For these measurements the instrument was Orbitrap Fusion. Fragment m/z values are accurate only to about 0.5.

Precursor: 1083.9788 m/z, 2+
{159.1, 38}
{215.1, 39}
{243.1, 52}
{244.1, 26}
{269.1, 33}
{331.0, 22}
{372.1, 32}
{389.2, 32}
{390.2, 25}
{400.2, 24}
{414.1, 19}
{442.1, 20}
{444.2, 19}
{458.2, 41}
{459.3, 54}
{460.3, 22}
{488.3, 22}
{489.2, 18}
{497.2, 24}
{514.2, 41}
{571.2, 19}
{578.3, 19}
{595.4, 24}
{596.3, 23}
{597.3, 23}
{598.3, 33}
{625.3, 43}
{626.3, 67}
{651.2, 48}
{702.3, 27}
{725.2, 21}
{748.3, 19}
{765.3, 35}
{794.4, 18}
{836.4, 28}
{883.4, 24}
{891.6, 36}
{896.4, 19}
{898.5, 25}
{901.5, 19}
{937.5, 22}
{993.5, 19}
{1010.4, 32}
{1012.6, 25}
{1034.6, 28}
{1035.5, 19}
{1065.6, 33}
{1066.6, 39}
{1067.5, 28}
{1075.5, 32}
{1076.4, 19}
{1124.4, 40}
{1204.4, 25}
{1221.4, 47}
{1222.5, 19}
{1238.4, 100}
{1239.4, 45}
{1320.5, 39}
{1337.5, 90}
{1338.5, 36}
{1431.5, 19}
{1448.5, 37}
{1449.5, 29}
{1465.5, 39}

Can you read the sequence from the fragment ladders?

Precursor: m/z 1083.9788; charge: 2+; neutral mass: 2165.943 Da.

y-ion series, C-terminus onward, starting at 19.018 (water plus a proton):
y2 269.1: +250.1 = a gap that may be H + L/I, or S + Y (this step gives no order)
y3 400.2: +131.1 = M
y4 514.2: +114.0 = N
y5 651.2: +137.0 = H
y6 765.3: +114.1 = N
y7 896.4: +131.1 = M
y8 1010.4: +114.0 = N
y9 1124.4: +114.0 = N
y10 1238.4: +114.0 = N
y11 1337.5: +99.1 = V
y12 1465.5: +128.0 = K/Q
From the final y ion to the full peptide (MH+): 701.5 = residues left unassigned

With a proton (1.007) as the starting point, the b ladder from the N-terminus reads:
b2 243.1: +242.1 = a gap that may be E + L/I, or K/Q + N (this step gives no order)
b3 372.1: +129.0 = E
b4 459.3: +87.2 = S
b6 702.3: +243.0 = a gap that may be D + K/Q, or E + N, or G + W, or R + S (this step gives no order)

Together the steps give [242.1 Da]ES[243.0 Da](K/Q)VNNNMNHNM[250.1 Da], with each open stretch written as its mass.

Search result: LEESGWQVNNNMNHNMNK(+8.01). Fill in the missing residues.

242.1: LE, 242.127 by calculation
243.0: GW, 243.101 by calculation
250.1: NK(+8.01), 250.152 by calculation
The whole peptide comes to 2165.946 Da, against 2165.943 measured.

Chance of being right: 0.99
Identified fragments:
mz,ion
1238.4,y10
1337.5,y11
459.3,b4
243.1,b2
651.2,y5
1239.4,y10 isotope
514.2,y4
1124.4,y9
1465.5,y12
215.1,a2
159.1,immonium W
1338.5,y11 isotope
765.3,y6
269.1,y2
1010.4,y8
372.1,b3
702.3,b6
898.5,y15++
400.2,y3
497.2,y4-NH3
460.3,b4 isotope
442.1,b4-NH3
901.5,a8
896.4,y7
748.3,y6-NH3